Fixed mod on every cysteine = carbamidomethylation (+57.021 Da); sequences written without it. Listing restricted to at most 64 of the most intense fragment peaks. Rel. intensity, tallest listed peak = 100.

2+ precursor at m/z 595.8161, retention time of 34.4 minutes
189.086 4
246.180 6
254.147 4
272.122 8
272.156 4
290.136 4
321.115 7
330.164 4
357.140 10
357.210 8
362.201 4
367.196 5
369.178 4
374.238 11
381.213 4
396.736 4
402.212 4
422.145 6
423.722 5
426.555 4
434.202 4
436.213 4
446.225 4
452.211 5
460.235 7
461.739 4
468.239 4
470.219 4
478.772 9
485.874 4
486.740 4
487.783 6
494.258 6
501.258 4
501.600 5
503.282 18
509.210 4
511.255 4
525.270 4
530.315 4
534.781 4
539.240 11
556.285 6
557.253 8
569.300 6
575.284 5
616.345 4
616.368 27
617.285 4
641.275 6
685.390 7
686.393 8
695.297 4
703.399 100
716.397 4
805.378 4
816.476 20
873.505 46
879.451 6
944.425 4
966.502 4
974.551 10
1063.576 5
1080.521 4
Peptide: ESTGLSLEQVK
Posterior probability: 99%
Also possible: none
Modified residues: none
Chemical formula: C50H87N13O20
Theoretical neutral mass: 1189.6190 Da
Share of listed intensity explained: 58%
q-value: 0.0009
Termini: one end was not made by the enzyme
Peak annotations:
- y6, 703.399
- y8, 873.505
- y5, 616.368
- y7, 816.476
- y4, 503.282
- y3, 374.238
- b4-H2O, 357.140
- y9, 974.551
- y9-H2O²⁺, 478.772
- y3-NH3, 357.210
- b6-H2O, 557.253
- y6-H2O, 685.390
- y2, 246.180
- y9²⁺, 487.783
- internal SLE, 330.164
- b5-H2O, 470.219
- a3, 290.136
- a2, 189.086

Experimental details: The sample comes from Homo sapiens. Sample details: strain: FreeStyle 293-F; material: cells; treatment: glucagon (1-29); dose: 1 µM; time: 10 min. The digesting enzyme was trypsin.